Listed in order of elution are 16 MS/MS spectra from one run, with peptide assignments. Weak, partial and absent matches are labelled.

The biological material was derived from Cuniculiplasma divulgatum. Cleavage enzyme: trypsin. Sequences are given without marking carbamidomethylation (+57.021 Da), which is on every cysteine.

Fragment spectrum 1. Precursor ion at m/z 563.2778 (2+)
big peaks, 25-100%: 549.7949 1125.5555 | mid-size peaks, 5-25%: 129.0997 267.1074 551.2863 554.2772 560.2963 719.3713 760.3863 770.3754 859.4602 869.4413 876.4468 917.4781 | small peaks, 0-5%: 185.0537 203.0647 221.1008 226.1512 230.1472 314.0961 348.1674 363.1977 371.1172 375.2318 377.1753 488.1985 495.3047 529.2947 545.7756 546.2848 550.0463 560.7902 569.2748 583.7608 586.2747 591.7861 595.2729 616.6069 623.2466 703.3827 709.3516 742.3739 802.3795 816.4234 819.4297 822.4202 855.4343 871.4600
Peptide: EHVVDEIER (0.35) / anything else (0.65)
Peak identities: {"1125.5555": "parent", "554.2772": "parent-H2O++", "859.4602": "y7", "267.1074": "b2", "760.3863": "y6", "546.2848": "y4", "348.1674": "b3-H2O", "742.3739": "y6-H2O"}

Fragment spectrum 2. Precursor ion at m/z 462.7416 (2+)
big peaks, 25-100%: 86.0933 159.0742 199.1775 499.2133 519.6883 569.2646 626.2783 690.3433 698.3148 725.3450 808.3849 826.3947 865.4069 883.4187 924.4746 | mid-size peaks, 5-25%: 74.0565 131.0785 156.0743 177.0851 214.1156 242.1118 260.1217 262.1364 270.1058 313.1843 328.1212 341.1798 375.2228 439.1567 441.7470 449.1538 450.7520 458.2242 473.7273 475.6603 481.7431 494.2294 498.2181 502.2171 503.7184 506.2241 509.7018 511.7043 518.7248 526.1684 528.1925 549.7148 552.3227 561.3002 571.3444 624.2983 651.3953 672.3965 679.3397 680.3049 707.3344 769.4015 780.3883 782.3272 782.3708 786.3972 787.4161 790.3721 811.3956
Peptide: IIELQGDH (0.98)
Formula: C40H65N11O14
Explained intensity: 24%
Bond coverage: 5 of 7
Protein match: Protein translation factor SUI1 homolog (CPM_1562, A0A1N5W0X5)
Peptide ends: one end was not made by the enzyme
Order not fixed by the main ion series: L4-Q5, G6-D7
Peak identities: {"698.3148": "y6", "924.4746": "parent", "86.0933": "L/I immonium", "199.1775": "a2", "569.2646": "y5", "328.1212": "y3", "680.3049": "y6-H2O", "156.0743": "y1", "811.3956": "y7", "439.1567": "y4-NH3", "769.4015": "b7"}

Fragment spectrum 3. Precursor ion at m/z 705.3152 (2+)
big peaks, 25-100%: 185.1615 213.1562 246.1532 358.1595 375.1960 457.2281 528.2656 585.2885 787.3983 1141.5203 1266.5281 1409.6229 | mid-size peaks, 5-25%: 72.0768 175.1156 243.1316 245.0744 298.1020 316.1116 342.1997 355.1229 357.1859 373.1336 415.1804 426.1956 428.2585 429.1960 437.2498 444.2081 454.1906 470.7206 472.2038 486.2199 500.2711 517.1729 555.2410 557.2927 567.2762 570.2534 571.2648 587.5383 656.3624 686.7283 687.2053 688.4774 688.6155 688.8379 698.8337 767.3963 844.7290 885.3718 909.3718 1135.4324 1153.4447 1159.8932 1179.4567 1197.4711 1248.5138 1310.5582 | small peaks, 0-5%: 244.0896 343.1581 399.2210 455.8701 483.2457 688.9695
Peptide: VLEDAGVTPDEAR with a calcium ion in place of two protons (+37.947 Da) (unlocalised) (0.90)
Protein match: Large ribosomal subunit protein P1 (rpl12, A0A1N5SIB9)
Peak identities: {"1409.6229": "parent", "185.1615": "a2", "213.1562": "b2", "528.2656": "b5", "585.2885": "b6", "375.1960": "y3", "457.2281": "b4", "246.1532": "y2", "358.1595": "int(LED)", "1310.5582": "y12", "342.1997": "b3", "1197.4711": "y11", "500.2711": "a5", "429.1960": "int(LEDA)", "175.1156": "y1", "557.2927": "a6", "243.1316": "int(LE)", "245.0744": "int(ED)", "316.1116": "int(EDA)", "355.1229": "y6-NH3++", "373.1336": "int(EDAG)", "1179.4567": "y11-H2O", "567.2762": "b6-H2O", "767.3963": "b8-H2O", "298.1020": "int(EDA-H2O)", "357.1859": "y3-H2O", "343.1581": "int(DAGV)", "244.0896": "int(DAG)"}

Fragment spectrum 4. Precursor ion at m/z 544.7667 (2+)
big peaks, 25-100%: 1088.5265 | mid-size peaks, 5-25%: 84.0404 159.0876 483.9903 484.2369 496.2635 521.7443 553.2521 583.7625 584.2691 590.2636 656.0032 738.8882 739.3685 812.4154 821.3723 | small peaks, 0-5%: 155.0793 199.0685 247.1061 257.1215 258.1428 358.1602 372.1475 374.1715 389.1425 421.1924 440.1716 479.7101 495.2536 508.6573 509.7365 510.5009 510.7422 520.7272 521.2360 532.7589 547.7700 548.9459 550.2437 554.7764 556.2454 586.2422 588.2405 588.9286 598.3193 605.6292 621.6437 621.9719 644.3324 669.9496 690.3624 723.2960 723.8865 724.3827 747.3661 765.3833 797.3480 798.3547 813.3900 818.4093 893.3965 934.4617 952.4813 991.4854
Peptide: PGLGIEMDEK (0.50) / anything else (0.50)
Peak identities: {"821.3723": "y7", "813.3900": "b8", "991.4854": "y9", "155.0793": "b2", "934.4617": "y8", "258.1428": "y2-H2O", "374.1715": "y6-NH3++"}

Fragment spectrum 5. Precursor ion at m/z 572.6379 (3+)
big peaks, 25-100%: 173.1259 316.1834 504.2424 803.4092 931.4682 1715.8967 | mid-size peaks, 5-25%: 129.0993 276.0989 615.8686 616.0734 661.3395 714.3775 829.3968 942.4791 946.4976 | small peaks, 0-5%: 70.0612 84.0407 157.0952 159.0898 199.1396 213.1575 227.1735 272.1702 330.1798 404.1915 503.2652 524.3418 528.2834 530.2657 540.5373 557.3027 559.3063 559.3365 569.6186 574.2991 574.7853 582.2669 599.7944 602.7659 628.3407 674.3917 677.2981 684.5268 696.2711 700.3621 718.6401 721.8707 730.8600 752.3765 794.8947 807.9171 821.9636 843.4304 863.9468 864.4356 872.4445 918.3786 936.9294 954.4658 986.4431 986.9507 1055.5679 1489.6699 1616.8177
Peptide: VLDEKDEIISAVKPC (0.90)
Formula: C74H126N18O26S
Explained intensity: 20%
Bond coverage: 10 of 14
Protein match: Electron transfer flavoprotein subunit beta (CPM_1873, A0A1N5WPW0)
Peptide ends: one end was not made by the enzyme
Order not fixed by the main ion series: D3-D6, P14-C15
Peak identities: {"1715.8967": "parent", "942.4791": "b8", "661.3395": "y6", "276.0989": "y2", "829.3968": "b7", "574.2991": "y5", "752.3765": "y13++", "1616.8177": "y14", "528.2834": "b9++", "503.2652": "y4", "404.1915": "y3", "700.3621": "b6", "1055.5679": "b9", "213.1575": "b2"}

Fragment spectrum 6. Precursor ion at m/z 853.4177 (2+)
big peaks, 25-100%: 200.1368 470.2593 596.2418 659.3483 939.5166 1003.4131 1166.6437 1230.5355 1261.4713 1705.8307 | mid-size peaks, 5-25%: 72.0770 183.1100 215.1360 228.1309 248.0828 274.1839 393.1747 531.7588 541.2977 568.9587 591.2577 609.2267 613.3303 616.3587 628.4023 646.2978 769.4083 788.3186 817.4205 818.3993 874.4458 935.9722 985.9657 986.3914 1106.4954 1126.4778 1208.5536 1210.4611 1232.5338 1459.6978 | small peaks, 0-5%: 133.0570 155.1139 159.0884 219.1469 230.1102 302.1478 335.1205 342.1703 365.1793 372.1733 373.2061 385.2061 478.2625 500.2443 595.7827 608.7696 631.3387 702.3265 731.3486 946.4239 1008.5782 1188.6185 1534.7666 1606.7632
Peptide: VFGASFSN[+0.9840]GHQAIDVR (0.30) / anything else (0.70)
Peak identities: {"1705.8307": "parent", "1459.6978": "y14", "274.1839": "y2", "219.1469": "a2", "1606.7632": "y15"}

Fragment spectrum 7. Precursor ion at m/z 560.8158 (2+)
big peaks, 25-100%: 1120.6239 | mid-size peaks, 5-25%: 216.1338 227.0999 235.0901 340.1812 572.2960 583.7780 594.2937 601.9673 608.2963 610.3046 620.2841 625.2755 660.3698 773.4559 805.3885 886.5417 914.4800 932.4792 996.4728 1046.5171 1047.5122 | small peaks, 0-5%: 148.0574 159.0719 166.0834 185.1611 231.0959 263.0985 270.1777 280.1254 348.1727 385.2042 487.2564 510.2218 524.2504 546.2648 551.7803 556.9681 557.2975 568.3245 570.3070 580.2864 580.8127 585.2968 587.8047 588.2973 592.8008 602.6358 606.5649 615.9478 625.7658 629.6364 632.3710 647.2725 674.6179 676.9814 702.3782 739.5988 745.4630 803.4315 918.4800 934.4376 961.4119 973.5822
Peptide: FKDGVLLISE (0.55) / anything else (0.45)
Peak identities: {"1120.6239": "parent", "235.0901": "y2", "886.5417": "b8", "773.4559": "b7", "660.3698": "b6", "745.4630": "a7", "348.1727": "y3", "973.5822": "b9"}

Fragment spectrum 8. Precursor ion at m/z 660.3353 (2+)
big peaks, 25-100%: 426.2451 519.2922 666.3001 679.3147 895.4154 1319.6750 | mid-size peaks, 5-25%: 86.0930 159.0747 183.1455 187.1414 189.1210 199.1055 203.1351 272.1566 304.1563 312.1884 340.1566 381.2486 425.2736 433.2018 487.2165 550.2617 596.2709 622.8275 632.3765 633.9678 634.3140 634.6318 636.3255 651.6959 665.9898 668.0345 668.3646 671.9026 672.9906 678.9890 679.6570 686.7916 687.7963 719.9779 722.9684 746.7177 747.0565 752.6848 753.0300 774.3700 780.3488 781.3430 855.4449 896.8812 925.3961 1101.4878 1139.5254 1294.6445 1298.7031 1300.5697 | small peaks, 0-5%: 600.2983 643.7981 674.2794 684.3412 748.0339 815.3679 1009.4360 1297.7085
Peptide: GESNVSSIEITIA (0.45) / anything else (0.55)
Peak identities: {"1319.6750": "parent", "487.2165": "b5", "774.3700": "b8", "159.0747": "a2", "203.1351": "y2"}

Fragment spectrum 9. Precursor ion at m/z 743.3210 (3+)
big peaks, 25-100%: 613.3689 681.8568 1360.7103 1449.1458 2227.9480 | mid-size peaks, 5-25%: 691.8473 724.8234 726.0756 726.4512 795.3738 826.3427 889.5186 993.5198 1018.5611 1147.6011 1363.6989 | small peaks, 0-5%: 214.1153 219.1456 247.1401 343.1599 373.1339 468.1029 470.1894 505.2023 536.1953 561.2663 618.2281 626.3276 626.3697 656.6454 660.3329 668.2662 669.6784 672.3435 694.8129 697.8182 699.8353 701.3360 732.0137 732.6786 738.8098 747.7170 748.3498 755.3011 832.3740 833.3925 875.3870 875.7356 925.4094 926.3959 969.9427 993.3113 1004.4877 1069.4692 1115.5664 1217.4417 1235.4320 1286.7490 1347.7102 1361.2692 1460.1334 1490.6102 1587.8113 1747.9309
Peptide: unidentified

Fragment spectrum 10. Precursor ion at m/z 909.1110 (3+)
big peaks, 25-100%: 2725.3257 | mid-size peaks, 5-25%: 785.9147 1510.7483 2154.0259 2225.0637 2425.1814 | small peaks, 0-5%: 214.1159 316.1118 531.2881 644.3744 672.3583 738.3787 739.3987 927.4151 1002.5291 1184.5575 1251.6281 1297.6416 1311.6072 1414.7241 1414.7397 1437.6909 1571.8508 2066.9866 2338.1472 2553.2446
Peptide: ATGASIASSVDELSPSDLGNAASVEQVK and a sodium ion in place of a proton (+21.982 Da), position not fixed by the fragments (0.40) / anything else (0.60)
Peak identities: {"2725.3257": "parent", "2225.0637": "y22", "2154.0259": "y21", "2425.1814": "y24", "2338.1472": "y23", "2553.2446": "y26", "2066.9866": "y20", "1414.7241": "y14", "1002.5291": "y10", "672.3583": "y6-NH3", "1311.6072": "b14"}

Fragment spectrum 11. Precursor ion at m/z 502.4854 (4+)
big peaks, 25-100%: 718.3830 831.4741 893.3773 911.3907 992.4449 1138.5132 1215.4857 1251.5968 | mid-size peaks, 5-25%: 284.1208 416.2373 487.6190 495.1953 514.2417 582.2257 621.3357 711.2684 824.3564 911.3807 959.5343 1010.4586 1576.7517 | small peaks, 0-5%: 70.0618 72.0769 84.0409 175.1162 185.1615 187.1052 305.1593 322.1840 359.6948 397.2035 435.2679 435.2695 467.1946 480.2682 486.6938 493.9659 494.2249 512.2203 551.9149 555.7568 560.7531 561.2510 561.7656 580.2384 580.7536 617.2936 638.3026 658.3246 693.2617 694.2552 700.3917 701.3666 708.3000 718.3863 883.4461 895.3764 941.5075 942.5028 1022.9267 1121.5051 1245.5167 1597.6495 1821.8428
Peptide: no confident match

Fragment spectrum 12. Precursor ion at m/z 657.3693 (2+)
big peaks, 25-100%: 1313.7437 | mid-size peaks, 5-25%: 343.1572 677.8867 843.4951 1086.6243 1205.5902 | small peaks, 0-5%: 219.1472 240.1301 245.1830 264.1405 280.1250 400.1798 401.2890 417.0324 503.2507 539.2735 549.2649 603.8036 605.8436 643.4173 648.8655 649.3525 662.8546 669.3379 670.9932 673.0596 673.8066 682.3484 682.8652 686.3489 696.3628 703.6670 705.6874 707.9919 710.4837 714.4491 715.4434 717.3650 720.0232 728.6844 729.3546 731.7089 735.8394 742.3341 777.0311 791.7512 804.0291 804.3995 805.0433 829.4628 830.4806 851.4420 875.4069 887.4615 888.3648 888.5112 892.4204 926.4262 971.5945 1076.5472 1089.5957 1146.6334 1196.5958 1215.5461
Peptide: NLDKEALEILR (0.75) / anything else (0.25)
Peak identities: {"1313.7437": "parent", "843.4951": "y7", "343.1572": "b3", "1086.6243": "y9", "648.8655": "parent-NH3++", "714.4491": "y6", "971.5945": "y8", "401.2890": "y3", "643.4173": "y5"}

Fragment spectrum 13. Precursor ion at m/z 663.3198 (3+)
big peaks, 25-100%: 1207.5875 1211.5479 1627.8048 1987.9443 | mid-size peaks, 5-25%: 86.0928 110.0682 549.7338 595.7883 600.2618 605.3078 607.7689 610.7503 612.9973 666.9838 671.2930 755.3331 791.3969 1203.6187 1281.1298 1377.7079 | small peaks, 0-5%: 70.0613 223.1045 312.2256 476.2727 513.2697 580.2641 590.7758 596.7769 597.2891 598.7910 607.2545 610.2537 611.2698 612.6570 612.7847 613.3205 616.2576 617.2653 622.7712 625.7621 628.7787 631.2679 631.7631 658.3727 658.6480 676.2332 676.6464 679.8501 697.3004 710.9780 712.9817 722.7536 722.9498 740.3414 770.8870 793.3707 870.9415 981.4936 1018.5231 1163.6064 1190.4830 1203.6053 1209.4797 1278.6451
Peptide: GHSFGNAIGQNLWESIEK isolated at M+1 (0.80) / anything else (0.20)
Peak identities: {"791.3969": "y6", "671.2930": "b7", "598.7910": "b12++", "1203.6053": "y10", "476.2727": "y4", "1018.5231": "y8", "770.8870": "y14-H2O++"}

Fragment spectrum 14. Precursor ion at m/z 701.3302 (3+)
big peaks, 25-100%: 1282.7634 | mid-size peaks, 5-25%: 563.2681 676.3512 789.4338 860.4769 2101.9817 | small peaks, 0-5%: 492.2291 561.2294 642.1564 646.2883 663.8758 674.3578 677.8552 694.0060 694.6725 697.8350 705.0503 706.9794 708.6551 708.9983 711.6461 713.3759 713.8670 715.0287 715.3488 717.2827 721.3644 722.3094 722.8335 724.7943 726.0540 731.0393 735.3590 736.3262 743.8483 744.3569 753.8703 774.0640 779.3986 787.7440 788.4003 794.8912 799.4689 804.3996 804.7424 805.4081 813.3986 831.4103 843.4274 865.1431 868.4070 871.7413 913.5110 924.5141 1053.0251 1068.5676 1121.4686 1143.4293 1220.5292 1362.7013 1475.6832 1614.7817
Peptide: LDVCTMSDGAAVAILASEEK + a sodium ion in place of a proton (+21.982 Da) (site open) (0.40) / anything else (0.60)
Peak identities: {"2101.9817": "parent", "860.4769": "y8", "676.3512": "y6", "563.2681": "y5", "789.4338": "y7", "492.2291": "y4", "1143.4293": "b11", "1614.7817": "y16"}

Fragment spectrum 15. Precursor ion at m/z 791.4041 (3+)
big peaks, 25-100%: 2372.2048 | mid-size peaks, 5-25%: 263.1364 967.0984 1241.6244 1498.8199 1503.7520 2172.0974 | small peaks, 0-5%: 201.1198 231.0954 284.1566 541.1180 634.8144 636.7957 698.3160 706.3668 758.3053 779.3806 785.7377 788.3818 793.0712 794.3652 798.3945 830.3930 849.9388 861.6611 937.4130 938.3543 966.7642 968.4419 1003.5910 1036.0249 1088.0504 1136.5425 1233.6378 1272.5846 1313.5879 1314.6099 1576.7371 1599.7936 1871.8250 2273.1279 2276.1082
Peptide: VTTSDGIVGYGEAPTTLMTLPVK and a sodium ion in place of a proton (+21.982 Da), position not fixed by the fragments (0.40) / anything else (0.60)
Peak identities: {"2372.2048": "parent", "2172.0974": "y21", "2273.1279": "y22", "1272.5846": "b13", "1036.0249": "y20++", "849.9388": "y16++", "1003.5910": "y9", "201.1198": "b2", "785.7377": "parent-NH3+++", "1599.7936": "y15", "284.1566": "b3-H2O"}

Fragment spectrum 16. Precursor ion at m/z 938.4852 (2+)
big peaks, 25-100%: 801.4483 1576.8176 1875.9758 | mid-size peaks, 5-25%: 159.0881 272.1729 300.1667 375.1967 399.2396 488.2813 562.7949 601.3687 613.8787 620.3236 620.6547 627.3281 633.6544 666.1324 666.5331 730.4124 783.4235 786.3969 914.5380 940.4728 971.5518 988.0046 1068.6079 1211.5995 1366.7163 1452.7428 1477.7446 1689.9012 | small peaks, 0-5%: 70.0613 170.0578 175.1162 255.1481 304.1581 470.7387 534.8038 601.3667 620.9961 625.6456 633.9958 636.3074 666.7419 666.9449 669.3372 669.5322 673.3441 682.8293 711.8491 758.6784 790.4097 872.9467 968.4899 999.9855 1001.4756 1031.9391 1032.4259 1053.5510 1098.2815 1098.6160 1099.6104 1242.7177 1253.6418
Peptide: no confident match